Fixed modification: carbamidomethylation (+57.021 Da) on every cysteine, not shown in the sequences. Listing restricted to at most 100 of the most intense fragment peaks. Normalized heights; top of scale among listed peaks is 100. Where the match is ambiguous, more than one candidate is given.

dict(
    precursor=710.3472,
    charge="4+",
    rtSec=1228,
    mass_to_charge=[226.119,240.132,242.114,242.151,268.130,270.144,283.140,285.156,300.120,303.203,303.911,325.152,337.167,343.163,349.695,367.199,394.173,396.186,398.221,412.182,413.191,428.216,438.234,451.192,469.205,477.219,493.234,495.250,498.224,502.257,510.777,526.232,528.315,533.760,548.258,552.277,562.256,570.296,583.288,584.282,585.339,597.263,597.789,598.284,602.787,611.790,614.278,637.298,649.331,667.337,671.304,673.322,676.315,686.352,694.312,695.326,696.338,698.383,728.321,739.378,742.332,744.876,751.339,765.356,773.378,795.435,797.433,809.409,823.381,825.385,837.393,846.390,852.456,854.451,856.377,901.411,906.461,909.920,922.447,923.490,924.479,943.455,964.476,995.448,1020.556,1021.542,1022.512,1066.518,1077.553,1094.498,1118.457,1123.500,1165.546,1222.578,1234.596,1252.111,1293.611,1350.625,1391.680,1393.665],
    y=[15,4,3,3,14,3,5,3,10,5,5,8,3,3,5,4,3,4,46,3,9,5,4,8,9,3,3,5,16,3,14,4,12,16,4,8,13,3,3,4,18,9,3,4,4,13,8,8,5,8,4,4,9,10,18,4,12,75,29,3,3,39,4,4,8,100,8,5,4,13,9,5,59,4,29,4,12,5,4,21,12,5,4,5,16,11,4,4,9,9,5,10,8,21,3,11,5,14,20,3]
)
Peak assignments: -
Potential peptides: no peptide assigned

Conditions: The sample is from Homo sapiens. Experimental condition: material: dermis (de-epithelialized skin); extract: 4 M guanidine hydrochloride (integral ECM fraction). Digestion: trypsin. Analysis was carried out on Q Exactive.